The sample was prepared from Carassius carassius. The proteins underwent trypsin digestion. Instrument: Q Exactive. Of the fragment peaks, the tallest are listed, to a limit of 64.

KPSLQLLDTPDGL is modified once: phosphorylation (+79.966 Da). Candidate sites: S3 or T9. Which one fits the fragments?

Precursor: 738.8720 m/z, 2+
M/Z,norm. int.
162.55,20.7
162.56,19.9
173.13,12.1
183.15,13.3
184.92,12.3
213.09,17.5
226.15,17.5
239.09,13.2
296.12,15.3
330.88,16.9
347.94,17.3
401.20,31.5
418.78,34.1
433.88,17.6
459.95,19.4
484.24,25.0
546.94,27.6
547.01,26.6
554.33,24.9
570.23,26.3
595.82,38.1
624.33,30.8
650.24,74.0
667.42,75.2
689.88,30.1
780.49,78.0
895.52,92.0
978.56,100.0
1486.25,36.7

Answer: T9 (KPSLQLLDT(ph)PDGL). Judged by b6 at 667.42, b7 at 780.49 and b8 at 895.52, the fit is to T9 and not to S3.

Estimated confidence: near certain, 99%
Peak assignments: y4 (401.20), b2 +KP (226.15), b5 +SLQ (554.33), b6 +L (667.42), b7 +L (780.49), b8 +D (895.52), y5-H3PO4 (484.24), b9-H3PO4 (978.56), b11-H3PO4++ (595.82), b12-H3PO4++ (624.33), p-H3PO4++ (689.88), internal PD (213.09)